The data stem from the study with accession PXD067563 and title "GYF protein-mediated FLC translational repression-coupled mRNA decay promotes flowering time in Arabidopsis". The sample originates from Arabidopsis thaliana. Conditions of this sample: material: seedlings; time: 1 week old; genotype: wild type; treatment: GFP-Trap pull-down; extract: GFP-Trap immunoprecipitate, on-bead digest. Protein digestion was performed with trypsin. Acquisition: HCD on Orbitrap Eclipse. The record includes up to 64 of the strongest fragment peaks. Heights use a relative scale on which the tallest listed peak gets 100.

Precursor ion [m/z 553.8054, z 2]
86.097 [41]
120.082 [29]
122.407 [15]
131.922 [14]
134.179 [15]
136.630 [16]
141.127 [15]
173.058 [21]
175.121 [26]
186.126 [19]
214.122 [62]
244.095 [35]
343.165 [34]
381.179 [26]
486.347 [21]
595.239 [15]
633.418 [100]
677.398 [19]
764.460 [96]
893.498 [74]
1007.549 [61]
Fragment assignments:
Imm-L/I 86.097
Imm-F 120.082
y1 175.121
a2 186.126
b2 214.122
NE internal 244.095
b3 343.165
y4 486.347
y5 633.418
y6 764.460
y7 893.498
y8 1007.549
Sequence: VNEMFVLVR (prob. 99%)
Modified residues: none
Formula: C50H83N13O13S
Monoisotopic mass: 1105.5954 Da
Precursor mass error: +0.8 ppm
Backbone bonds with an ion: 6 of 8
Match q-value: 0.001
Neutral mass: 1105.596 Da
Residues whose order the peaks leave open: V6-V8